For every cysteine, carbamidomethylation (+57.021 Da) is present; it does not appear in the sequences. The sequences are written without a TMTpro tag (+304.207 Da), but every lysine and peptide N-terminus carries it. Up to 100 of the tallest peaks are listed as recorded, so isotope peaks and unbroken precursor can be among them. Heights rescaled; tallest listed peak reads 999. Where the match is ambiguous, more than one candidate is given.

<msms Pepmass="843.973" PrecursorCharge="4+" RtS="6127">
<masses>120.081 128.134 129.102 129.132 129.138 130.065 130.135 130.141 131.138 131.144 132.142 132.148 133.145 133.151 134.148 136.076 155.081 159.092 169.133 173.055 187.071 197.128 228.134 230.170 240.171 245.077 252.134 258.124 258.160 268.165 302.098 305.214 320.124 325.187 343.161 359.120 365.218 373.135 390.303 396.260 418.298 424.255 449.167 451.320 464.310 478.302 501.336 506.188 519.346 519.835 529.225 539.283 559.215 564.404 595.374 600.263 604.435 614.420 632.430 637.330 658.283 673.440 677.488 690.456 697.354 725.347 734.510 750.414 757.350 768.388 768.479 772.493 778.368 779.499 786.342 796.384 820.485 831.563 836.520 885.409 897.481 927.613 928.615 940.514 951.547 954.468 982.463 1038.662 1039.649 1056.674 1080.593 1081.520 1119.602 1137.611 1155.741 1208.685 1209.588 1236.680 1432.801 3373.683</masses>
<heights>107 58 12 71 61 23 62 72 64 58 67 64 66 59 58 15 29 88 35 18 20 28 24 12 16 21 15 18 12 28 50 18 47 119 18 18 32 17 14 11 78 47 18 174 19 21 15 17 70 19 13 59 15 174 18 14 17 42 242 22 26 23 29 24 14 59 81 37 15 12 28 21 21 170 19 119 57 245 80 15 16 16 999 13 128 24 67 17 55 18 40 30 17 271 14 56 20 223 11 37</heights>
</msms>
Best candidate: ITIFGDEGVPVQVDGEAWVQPPGIIK
Probability correct: 0.99
PTMs: only the fixed ones
Theoretical neutral mass: 3371.8626 Da
Share of listed intensity explained: 84%
Interpreted peaks:
928.62: y6
1137.61: b8
831.56: y5
632.43: b3
1236.68: b9
564.40: y2
451.32: y1
779.50: b4
951.55: b6
325.19: int PVQ
120.08: Imm-F
159.09: Imm-W
734.51: y4
836.52: b5
418.30: b1
130.14: reporter ion
129.13: reporter ion
519.35: b2
132.14: reporter ion
133.15: reporter ion
132.15: reporter ion
131.14: reporter ion
130.14: reporter ion
129.14: reporter ion
133.15: reporter ion
539.28: int PVQVD
128.13: reporter ion
131.14: reporter ion
134.15: reporter ion
1208.69: a9
1039.65: y7-NH3
302.10: int GDE
424.26: int VPVQ
320.12: int FGD
614.42: b3-H2O
1080.59: b7
169.13: int VP-CO
365.22: int PPGI
155.08: int PG
677.49: y3
268.17: int PGI
197.13: int VP
228.13: int VQ
478.30: int PPGII
245.08: int DE
187.07: int EG
449.17: int FGDE
305.21: intact tag
258.12: int AW
359.12: int GDEG
1056.67: y7
343.16: int QVD
173.06: int GD
373.14: int DGEA
604.44: a3
1119.60: b8-H2O
501.34: b2-H2O
252.13: int PPG
1155.74: y8
390.30: a1
1432.80: b11

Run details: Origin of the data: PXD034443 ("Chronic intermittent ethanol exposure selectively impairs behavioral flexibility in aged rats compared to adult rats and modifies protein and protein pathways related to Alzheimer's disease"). Taxonomy: Rattus norvegicus. Recorded for this sample: material: hippocampus; time: aged (70 weeks old at start); tmt mix: ethanol gavage and water gavage rats; fraction: 6. The peptides come from proteins digested with trypsin. The instrument was Q Exactive HF.